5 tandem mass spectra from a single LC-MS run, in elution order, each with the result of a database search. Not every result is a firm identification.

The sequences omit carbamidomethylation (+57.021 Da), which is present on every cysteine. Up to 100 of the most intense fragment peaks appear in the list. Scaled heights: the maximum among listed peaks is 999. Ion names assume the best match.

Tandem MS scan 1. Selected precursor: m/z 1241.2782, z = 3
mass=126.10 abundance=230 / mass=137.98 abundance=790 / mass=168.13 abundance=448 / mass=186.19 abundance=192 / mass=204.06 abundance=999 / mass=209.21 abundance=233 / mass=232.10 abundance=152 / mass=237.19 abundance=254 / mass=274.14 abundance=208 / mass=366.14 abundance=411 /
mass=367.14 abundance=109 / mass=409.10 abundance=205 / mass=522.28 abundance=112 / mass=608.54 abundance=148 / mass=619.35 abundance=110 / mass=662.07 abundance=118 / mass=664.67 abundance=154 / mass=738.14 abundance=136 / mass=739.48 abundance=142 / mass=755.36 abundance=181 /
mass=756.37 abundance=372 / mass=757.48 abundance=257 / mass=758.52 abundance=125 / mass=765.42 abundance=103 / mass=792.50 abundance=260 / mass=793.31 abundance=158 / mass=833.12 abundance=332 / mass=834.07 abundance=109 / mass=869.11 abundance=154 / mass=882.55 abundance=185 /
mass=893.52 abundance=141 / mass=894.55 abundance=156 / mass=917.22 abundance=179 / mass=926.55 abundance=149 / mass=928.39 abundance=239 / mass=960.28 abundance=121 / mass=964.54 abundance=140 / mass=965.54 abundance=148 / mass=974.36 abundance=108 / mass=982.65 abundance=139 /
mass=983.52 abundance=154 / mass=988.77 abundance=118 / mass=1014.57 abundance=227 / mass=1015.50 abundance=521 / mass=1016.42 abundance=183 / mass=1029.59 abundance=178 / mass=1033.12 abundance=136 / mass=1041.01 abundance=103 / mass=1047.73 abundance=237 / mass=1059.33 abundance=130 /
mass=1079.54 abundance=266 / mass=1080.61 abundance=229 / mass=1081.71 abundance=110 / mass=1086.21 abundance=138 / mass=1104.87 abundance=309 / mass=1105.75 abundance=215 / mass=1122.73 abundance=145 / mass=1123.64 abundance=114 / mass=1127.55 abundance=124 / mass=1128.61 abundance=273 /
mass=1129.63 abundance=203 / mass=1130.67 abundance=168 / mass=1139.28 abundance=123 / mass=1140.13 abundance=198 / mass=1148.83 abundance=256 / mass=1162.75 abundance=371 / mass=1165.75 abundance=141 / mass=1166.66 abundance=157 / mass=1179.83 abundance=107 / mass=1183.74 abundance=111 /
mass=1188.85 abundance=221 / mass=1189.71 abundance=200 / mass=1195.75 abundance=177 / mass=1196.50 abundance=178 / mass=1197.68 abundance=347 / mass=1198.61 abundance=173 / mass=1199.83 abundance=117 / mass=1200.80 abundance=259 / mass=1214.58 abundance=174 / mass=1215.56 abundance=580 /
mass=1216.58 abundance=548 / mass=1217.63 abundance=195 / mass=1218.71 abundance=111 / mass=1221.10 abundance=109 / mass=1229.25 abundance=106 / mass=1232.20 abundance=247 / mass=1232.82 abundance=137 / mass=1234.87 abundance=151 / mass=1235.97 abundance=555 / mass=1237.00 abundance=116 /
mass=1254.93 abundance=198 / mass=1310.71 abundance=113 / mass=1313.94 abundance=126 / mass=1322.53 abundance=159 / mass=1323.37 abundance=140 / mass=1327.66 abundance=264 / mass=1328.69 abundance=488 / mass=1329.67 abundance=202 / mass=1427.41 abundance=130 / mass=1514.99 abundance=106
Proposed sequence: unassigned

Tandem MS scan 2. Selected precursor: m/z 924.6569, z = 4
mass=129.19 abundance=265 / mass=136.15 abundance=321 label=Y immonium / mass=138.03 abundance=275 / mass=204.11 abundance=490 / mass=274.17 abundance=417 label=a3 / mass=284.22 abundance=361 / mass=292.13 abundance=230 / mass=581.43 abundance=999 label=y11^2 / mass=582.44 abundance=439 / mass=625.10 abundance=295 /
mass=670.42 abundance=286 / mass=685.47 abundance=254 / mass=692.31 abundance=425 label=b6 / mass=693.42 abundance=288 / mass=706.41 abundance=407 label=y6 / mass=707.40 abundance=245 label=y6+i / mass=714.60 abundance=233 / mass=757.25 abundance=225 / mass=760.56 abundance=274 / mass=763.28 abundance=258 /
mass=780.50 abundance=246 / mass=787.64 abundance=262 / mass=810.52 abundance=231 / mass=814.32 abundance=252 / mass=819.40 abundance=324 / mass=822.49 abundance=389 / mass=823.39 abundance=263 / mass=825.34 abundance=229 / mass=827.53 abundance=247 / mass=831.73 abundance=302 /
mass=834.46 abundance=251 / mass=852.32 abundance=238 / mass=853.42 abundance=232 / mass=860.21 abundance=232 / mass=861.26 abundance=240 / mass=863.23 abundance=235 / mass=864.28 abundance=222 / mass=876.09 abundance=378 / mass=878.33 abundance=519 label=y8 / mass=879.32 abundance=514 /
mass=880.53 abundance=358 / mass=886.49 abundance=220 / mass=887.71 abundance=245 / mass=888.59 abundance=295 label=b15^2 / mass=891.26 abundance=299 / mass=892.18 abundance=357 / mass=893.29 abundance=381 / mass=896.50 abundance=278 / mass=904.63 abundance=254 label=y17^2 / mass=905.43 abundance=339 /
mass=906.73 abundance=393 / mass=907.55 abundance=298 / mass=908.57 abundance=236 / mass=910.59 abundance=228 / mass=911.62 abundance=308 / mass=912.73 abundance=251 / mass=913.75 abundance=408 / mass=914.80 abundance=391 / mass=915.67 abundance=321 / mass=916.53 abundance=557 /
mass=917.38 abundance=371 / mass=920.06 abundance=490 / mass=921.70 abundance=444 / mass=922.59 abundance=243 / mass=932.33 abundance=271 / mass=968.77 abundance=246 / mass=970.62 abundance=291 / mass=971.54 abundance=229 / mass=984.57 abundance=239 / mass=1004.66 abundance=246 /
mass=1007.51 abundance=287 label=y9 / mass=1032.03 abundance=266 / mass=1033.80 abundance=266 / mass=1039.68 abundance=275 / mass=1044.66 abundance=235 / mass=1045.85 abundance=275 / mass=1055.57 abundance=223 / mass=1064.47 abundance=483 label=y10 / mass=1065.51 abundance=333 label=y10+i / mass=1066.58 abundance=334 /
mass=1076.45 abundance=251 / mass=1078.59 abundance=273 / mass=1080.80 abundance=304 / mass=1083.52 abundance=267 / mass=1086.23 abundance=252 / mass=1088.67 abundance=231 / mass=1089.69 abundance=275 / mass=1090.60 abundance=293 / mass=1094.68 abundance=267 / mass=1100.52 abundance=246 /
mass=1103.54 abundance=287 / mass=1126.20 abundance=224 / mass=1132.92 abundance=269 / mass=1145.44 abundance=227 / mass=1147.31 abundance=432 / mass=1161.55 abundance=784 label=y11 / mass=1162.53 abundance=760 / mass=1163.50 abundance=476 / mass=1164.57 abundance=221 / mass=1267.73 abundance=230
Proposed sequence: ADDKVYPGEQ[Deamidated]YTYMLLATEEQ[Deamidated]SPGEGDGNCVTR
Match probability: 0.30
Other candidates: ADDKVYPGEQYTYMLLATEEQSPGEGDGN[Deamidated]CVTR via the M+1 peak (confidence 0.15); ADDKVYPGEQYTYMLLATEEQ[Deamidated]SPGEGDGNCVTR via the M+1 peak (confidence 0.15); ADDKVYPGEQYTYMLLATEEQ[Deamidated]SPGEGDGN[Deamidated]CVTR (confidence 0.15)

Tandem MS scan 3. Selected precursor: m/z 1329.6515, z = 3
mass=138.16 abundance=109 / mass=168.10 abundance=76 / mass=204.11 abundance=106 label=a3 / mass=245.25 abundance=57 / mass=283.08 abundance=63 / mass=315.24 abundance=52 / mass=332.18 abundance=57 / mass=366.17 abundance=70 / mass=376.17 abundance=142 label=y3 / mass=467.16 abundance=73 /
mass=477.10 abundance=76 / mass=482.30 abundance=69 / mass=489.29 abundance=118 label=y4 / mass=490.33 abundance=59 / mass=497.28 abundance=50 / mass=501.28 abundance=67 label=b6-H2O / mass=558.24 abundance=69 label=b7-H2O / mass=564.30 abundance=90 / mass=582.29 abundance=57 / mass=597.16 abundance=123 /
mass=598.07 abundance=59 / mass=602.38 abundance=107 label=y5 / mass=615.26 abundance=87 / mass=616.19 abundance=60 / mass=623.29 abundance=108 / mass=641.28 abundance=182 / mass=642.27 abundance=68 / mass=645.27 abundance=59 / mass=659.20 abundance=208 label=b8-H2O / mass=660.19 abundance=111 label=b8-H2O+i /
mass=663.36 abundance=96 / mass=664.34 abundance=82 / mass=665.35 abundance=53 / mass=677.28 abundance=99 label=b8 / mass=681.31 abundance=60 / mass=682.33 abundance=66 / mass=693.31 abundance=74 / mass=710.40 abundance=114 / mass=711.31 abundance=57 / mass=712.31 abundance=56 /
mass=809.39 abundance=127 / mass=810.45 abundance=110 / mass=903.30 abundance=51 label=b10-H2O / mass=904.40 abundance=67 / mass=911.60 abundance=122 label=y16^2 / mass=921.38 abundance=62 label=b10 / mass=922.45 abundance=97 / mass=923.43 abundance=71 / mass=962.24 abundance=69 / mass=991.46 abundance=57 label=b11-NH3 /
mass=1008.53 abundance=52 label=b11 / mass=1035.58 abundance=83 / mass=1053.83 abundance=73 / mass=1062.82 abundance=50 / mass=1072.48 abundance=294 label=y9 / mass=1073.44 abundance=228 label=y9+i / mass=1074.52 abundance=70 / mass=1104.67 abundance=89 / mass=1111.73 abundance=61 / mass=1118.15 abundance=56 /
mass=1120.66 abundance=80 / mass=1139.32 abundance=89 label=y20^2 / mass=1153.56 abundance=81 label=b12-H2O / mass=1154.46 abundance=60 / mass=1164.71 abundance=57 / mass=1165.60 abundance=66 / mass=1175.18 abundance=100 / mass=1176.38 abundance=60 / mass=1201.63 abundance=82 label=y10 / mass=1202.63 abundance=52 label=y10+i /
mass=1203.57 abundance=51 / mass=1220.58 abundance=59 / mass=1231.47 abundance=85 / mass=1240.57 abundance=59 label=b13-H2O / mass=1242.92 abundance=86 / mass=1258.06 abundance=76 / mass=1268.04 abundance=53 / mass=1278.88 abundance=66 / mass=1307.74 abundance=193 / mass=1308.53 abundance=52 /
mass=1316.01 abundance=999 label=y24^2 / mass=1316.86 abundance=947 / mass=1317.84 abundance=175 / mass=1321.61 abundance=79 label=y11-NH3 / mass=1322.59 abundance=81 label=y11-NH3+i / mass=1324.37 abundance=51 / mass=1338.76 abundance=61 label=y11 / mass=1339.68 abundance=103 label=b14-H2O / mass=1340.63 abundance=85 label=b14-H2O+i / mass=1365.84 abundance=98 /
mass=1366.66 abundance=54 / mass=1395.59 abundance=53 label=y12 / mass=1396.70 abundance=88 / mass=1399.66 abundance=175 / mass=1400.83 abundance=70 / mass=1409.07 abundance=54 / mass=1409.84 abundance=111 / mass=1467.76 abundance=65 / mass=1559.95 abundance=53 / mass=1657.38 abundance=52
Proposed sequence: SSGTGQ[Deamidated]GTPFSYSVPGQANEIVLLEAGHEPMELLINDK
Match probability: 0.85
Mods: deamidation on Q6
Theoretical neutral mass: 3985.9255 Da

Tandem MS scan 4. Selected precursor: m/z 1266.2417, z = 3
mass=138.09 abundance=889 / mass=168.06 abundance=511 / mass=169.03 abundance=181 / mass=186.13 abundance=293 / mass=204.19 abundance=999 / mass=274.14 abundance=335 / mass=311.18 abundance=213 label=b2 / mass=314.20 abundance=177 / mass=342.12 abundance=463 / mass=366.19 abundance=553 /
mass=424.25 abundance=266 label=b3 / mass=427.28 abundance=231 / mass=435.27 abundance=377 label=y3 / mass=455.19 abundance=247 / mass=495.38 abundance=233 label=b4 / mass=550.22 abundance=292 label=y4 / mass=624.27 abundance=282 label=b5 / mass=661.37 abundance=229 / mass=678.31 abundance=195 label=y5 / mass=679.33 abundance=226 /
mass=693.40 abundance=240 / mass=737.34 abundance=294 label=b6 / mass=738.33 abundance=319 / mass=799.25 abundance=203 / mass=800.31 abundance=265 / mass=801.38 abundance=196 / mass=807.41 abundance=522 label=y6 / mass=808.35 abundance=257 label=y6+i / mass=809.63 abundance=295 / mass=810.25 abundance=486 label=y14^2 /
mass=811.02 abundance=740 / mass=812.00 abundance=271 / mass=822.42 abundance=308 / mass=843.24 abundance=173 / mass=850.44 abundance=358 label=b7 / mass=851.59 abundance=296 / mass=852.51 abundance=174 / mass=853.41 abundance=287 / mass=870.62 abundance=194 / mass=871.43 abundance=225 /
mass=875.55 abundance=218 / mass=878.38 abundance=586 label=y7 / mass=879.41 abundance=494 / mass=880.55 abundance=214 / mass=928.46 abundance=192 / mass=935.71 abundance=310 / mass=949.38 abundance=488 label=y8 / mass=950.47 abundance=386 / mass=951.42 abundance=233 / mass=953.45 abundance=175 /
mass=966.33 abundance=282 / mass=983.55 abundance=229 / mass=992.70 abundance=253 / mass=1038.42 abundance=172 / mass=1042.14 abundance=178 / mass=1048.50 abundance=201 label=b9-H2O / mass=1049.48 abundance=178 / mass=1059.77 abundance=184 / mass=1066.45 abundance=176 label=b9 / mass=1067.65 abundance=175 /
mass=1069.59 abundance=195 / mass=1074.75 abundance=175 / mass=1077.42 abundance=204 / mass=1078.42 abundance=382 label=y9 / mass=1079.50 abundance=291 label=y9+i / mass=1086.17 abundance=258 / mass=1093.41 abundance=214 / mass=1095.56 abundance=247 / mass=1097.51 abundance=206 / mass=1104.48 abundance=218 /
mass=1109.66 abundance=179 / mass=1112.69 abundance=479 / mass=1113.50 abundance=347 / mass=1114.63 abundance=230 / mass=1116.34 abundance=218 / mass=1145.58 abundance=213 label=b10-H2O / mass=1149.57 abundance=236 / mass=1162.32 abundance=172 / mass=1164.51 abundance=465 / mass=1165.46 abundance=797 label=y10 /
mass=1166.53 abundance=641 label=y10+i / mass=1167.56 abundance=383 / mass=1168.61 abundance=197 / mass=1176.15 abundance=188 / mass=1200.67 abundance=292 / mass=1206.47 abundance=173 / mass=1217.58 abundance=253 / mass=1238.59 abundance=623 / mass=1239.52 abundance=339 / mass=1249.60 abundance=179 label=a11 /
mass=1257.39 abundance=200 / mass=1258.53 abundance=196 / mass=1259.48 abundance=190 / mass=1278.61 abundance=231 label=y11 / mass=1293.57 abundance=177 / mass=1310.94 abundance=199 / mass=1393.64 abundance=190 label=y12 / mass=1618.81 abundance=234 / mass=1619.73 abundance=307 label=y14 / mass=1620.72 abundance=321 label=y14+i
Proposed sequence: YFLAELLSEPNQTENDALEPEDLSQ[Deamidated]AAEQDEMR
Match probability: 0.70
Other candidates: YFLAELLSEPNQTENDALEPEDLSQAAEQ[Deamidated]DEMR (confidence 0.15)

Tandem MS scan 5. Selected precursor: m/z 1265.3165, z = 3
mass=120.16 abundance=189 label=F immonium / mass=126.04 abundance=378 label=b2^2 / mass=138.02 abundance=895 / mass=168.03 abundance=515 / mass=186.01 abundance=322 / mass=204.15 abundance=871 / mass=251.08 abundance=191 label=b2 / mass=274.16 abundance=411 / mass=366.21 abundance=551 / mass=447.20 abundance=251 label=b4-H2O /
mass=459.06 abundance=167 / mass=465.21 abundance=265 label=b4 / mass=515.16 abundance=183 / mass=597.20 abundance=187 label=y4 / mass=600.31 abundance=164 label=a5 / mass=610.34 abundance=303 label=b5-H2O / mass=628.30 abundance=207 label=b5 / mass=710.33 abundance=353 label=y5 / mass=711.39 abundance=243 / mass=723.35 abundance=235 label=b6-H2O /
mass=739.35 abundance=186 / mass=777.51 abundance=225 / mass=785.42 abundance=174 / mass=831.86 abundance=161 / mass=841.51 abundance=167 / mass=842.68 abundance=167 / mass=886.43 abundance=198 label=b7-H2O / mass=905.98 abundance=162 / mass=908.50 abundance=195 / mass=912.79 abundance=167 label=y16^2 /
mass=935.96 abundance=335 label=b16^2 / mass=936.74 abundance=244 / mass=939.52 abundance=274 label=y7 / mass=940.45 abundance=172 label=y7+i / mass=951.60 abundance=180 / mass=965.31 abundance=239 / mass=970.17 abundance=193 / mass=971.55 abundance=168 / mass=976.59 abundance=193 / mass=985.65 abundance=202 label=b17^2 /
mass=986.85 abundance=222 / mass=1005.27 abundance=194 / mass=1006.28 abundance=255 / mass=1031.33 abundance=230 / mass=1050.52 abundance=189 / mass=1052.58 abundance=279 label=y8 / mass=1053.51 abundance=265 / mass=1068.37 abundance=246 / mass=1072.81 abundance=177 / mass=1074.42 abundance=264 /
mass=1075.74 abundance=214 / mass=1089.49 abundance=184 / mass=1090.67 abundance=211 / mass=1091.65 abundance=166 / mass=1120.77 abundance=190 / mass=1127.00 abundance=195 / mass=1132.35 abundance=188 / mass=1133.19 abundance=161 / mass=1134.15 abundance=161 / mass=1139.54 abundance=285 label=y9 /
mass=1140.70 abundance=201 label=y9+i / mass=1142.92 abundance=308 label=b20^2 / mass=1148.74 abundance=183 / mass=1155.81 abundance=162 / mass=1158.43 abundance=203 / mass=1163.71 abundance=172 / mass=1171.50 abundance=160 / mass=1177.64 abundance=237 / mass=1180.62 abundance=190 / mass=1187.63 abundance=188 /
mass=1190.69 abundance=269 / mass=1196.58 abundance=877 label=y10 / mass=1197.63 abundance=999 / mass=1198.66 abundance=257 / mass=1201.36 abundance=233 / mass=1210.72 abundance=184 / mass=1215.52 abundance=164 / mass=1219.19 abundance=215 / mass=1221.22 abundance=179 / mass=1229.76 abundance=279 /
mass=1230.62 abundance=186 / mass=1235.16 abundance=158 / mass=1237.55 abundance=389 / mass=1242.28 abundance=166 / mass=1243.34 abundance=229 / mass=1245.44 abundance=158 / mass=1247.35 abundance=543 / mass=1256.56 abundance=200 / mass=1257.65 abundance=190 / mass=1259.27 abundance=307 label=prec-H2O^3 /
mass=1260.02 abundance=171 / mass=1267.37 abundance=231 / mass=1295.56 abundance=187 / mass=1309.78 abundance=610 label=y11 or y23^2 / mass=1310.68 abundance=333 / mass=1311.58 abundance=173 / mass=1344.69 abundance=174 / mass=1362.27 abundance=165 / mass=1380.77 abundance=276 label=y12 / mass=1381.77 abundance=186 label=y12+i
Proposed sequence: YSLTYIYTGLSKHVEDVPAFQALGSLNDLQFFR via the M+1 peak
Match probability: 0.90
Mods: none
Theoretical neutral mass: 3791.9199 Da

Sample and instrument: Taxon: Homo sapiens. The study asks whether pregnancy-related proteins in cerebrospinal fluid are associated with preeclampsia. CSF collected at spinal anesthesia from preeclamptic women, normotensive pregnant women and non-pregnant women was compared by label-free proteomics. Experimental condition: material: cerebrospinal fluid. enzyme=trypsin. Acquired on Orbitrap Fusion Lumos with HCD. Low-resolution MS/MS; allow 0.5 m/z on fragment masses.